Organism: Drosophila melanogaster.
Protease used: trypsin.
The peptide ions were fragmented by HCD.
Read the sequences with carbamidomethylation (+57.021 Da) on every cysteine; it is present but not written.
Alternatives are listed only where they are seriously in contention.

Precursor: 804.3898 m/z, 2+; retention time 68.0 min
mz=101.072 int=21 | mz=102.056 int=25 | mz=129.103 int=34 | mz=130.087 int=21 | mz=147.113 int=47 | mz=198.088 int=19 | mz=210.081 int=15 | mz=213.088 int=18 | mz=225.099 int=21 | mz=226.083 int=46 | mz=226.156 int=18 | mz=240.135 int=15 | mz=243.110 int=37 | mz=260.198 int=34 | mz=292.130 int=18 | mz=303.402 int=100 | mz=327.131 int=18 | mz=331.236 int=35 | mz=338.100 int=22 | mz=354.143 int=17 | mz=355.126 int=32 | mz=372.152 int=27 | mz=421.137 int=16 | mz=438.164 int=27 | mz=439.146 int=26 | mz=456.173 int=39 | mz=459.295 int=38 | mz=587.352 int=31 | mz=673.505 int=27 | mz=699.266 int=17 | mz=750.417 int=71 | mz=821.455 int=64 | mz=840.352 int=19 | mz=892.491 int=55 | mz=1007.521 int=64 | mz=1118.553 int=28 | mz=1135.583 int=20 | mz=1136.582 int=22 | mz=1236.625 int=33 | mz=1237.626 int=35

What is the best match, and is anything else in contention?
1) QNETQDAAYQQALK | 99%

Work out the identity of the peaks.
a1 at 101.072; immonium E at 102.056; y1-18 at 129.103; y1-17 at 130.087; y1 at 147.113; b2-18 at 225.099; b2-17 at 226.083; b2 at 243.110; y2 at 260.198; int. YQ at 292.130; y3 at 331.236; b3-18 at 354.143; b3-17 at 355.126; b3 at 372.152; b4-17 at 456.173; y4 at 459.295; y5 at 587.352; b6-17 at 699.266; y6 at 750.417; y7 at 821.455; b8-18 at 840.352; y8 at 892.491; y9 at 1007.521; y10-17 at 1118.553; y10 at 1135.583; y10 isotope at 1136.582; y11 at 1236.625; y11 isotope at 1237.626

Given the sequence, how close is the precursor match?
The error is +3.9 ppm relative to the theoretical m/z of 804.3866.